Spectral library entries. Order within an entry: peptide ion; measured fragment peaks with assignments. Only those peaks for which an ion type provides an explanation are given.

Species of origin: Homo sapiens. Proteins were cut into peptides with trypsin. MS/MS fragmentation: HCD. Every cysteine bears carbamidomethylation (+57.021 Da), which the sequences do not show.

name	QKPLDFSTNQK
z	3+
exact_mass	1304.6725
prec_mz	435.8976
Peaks
101.071 -- 22 a1,
120.081 -- 100 b2-18(2+),
129.102 -- 45 y1-18,
130.086 -- 11 y1-17,
147.113 -- 15 y1,
239.150 -- 16 b2-18,
240.134 -- 23 b2-17,
258.145 -- 21 y2-17,
275.171 -- 7 y2,
326.171 -- 25 int PLD,
371.203 -- 6 y3-18,
372.187 -- 10 y3-17,
389.214 -- 18 y3,
450.276 -- 29 b4-17,
490.260 -- 32 y4,
564.315 -- 7 b5-18,
565.297 -- 18 b5-17,
571.783 -- 19 b10-17(2+),
577.293 -- 47 y5,
724.363 -- 12 y6,
839.392 -- 7 y7
Est. probability: 99%